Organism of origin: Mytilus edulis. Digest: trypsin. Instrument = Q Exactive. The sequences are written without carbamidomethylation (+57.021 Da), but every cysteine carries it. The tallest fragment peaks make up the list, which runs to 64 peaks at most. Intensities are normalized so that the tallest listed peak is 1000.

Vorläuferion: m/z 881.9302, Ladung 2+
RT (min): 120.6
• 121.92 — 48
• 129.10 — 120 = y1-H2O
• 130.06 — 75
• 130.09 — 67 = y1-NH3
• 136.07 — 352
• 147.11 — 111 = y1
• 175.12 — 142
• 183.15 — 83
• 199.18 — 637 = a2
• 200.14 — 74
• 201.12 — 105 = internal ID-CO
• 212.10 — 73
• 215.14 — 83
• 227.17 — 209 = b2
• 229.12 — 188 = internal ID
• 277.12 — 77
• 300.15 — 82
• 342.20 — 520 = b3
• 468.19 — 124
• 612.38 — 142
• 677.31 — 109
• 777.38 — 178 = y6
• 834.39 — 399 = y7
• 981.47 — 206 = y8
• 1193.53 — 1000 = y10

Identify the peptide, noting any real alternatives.
1) IIDLDPDFGPEFEQK | 0.99

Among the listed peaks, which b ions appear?
b2 and b3.

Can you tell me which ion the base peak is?
At m/z 1193.53: y10, corresponding to the last 10 residues (PDFGPEFEQK), charge 1+.

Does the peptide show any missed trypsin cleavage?
No missed sites.

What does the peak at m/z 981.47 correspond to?
Ion y8 is the peak at m/z 981.47: the last 8 residues (FGPEFEQK), charge 1+.